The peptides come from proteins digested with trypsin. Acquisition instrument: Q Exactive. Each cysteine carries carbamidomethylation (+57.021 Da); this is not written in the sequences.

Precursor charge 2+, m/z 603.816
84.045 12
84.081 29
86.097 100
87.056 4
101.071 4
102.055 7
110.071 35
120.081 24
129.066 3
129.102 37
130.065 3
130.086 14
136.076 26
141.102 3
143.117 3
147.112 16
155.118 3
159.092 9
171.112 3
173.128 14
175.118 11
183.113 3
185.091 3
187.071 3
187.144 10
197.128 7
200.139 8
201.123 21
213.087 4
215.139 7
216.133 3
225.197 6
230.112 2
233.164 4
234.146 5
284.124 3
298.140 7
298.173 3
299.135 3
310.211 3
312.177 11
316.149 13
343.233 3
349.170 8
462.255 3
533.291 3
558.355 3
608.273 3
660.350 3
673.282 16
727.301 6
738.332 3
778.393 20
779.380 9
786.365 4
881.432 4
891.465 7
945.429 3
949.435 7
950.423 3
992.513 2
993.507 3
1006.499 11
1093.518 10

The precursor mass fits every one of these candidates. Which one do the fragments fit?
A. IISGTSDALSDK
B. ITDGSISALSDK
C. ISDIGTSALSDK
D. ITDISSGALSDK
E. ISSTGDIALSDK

Answer: C
b and y ions matched in the spectrum: 5 for A, 6 for B, 9 for C, 6 for D and 7 for E.

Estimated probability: 0.98
Explained peaks:
- 86.10: imm. L/I
- 129.10: y1-H2O
- 84.08: imm. K-NH3
- 201.12: b2
- 778.39: y8
- 147.11: y1
- 130.09: y1-NH3
- 173.13: a2
- 316.15: b3
- 1006.50: y10
- 349.17: y3
- 298.14: b3-H2O
- 891.47: y9
- 533.29: y5
- 183.11: b2-H2O
- 462.26: y4